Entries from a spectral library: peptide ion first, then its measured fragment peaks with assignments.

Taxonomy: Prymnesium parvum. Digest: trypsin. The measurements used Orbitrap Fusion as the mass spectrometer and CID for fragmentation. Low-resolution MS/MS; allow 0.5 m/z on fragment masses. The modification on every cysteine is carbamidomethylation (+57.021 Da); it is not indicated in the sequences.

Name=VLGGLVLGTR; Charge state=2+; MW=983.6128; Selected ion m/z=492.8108
Product m/z  Relative intensity  Ion
175.2  13
185.2  182  a2
186.1  10
199.3  19
212.8  11
213.2  220  b2
214.2  18
227.2  22
230.2  12
262.8  16
263.2  999
263.7  26
270.2  16
276.2  36  y2
327.2  35  b4
328.2  18
333.2  234  y3
334.2  30
373.2  24
380.2  15
386.7  11
387.2  19
412.3  39  a5
413.4  10
436.2  28
436.6  35
440.3  180  b5
441.3  29  b5 iso1
443.3  27  y9^2+
443.8  20
446.3  219  y4
447.3  43  y4 iso1
475.1  24
483.8  78  precursor-H2O^2+
484.3  40
484.8  11
511.3  21
539.4  167  b6
540.3  48  b6 iso1
545.4  224  y5
546.4  69  y5 iso1
624.4  44
624.8  23
652.4  138  b7
653.5  50  b7 iso1
654.3  12
658.5  35  y6
659.5  14  y6 iso1
709.5  21  b8
710.5  12  b8 iso1
715.4  30  y7
716.4  15  y7 iso1
759.4  63
772.5  680  y8
773.5  284  y8 iso1
885.4  11
885.7  11
END
Confidence in the match: very strong

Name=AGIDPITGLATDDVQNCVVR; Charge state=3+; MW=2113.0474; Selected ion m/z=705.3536
Product m/z  Relative intensity  Ion
274.3  300  y2
275.1  122
357.2  250  b4
373.2  172  y3
388.7  129
533.3  244  y4
534.3  230
567.3  550  b6
568.3  300
575.8  127
603.3  137
603.8  174  y10^2+
604.4  162
614.4  146
630.3  220
631.3  193
639.2  746  y11^2+
639.8  480
640.4  183
647.3  673  y5
648.4  546
649.2  156
657.4  147
665.4  156
666.3  173
667.4  169
668.3  274  b7
669.3  235
670.3  233
671.0  179
688.4  141
694.1  186
694.4  122
697.3  391
725.4  121  b8
734.4  144  b15^2+
745.5  137
774.9  162  y14^2+
775.4  999  y6
776.4  717
777.4  326
780.4  130
805.5  207
838.5  552  b9
839.5  599
840.4  402
871.3  126  b17^2+
871.8  146
872.5  210
875.5  148
876.5  324
880.4  239
906.6  208
909.5  246  b10
910.5  311
922.0  125
971.4  517  y8-H2O
971.9  143
1007.6  212
1167.6  249
1240.7  182  b13
1241.5  309
1242.7  242
1340.7  139
END
Confidence in the match: very strong

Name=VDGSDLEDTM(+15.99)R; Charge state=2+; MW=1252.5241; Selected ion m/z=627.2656
Product m/z  Relative intensity  Ion
215.1  112  b2
347.4  95
400.3  107
423.2  105  y3
424.2  135
447.2  176
453.0  130
457.1  102
457.7  106
474.3  132  b5
475.1  100
504.2  999
514.7  97
520.4  157  y9^2+
520.8  193
538.2  178  y4
539.3  206
556.2  99
562.6  107
564.7  234
565.2  112
565.6  96
569.2  136  b6-H2O
577.6  122
578.2  140
587.4  105  b6
588.4  128
591.6  254
595.8  120
596.3  146
599.6  136
608.2  249
610.0  535
610.7  139
616.4  185
618.7  820  precursor-H2O^2+
619.3  507
619.9  115
667.3  910  y5
668.3  532
669.1  124
672.2  126
680.8  190
681.2  155
689.7  157
709.8  92
716.2  91  b7
753.3  421
754.3  429
780.3  292  y6
781.3  291
782.4  100
854.6  135
896.4  241
897.3  94
908.6  93
914.3  102  b9-H2O
953.3  90
954.4  121
984.3  103
1039.4  148  y9
1040.4  200
1041.5  147
1080.3  96
END
Confidence in the match: very strong